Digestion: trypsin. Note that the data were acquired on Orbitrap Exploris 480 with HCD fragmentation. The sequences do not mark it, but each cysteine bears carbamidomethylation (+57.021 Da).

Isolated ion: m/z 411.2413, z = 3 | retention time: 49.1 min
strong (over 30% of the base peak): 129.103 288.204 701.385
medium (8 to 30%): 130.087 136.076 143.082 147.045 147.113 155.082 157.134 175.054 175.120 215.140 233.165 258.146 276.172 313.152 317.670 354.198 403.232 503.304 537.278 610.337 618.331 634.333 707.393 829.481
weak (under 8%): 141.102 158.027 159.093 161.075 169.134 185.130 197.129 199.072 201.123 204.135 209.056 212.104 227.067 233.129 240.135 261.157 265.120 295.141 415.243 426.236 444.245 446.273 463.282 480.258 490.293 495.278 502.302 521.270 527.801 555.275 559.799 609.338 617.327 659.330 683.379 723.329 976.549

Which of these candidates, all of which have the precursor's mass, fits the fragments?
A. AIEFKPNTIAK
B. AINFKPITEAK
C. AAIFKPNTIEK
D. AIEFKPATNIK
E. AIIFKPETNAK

The answer is C.

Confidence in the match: almost certain
Interpreted peaks: 129.103 = y(1)-H2O; 130.087 = y(1)-NH3; 143.082 = b(2); 147.113 = y(1); 258.146 = y(2)-H2O; 295.141 = int PNT-H2O; 313.152 = int PNT; 403.232 = b(4); 415.243 = y(7)^2; 426.236 = int PNTI; 490.293 = y(4); 555.275 = int PNTIE; 683.379 = y(6)-H2O; 701.385 = y(6); 829.481 = y(7); 976.549 = y(8)